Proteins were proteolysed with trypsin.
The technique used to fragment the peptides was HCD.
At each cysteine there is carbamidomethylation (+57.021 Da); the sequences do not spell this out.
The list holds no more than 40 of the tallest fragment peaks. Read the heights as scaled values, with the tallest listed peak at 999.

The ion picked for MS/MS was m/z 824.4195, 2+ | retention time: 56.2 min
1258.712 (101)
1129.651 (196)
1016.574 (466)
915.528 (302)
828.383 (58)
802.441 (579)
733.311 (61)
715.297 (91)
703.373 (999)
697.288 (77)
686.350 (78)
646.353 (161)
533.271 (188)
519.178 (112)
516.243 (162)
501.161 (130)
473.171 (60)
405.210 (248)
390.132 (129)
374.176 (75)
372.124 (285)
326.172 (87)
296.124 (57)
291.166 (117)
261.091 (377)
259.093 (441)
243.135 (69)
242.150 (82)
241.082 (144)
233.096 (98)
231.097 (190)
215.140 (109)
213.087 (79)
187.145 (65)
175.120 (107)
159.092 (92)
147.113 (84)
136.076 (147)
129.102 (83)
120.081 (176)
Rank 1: EEMELTLVGLQNSGK [0.99]
Modifications: none
Cleavages seen: 12 of 14
Matched peaks:
1258.712 (101) y12
1129.651 (196) y11
1016.574 (466) y10
915.528 (302) y9
828.383 (58) b7-H2O
802.441 (579) y8
733.311 (61) b6
715.297 (91) b6-H2O
703.373 (999) y7
697.288 (77) none
686.350 (78) y7-NH3
646.353 (161) y6
533.271 (188) y5
519.178 (112) b4
516.243 (162) y5-NH3
501.161 (130) b4-H2O
473.171 (60) none
405.210 (248) y4
390.132 (129) b3
374.176 (75) internal MEL
372.124 (285) b3-H2O
326.172 (87) none
296.124 (57) none
291.166 (117) y3
261.091 (377) internal EM
259.093 (441) b2
243.135 (69) internal EL
242.150 (82) internal LQ
241.082 (144) b2-H2O
233.096 (98) internal EM-CO
231.097 (190) a2
215.140 (109) internal LT
213.087 (79) none
187.145 (65) internal LT-CO
175.120 (107) none
159.092 (92) none
147.113 (84) y1
136.076 (147) none
129.102 (83) y1-H2O
120.081 (176) none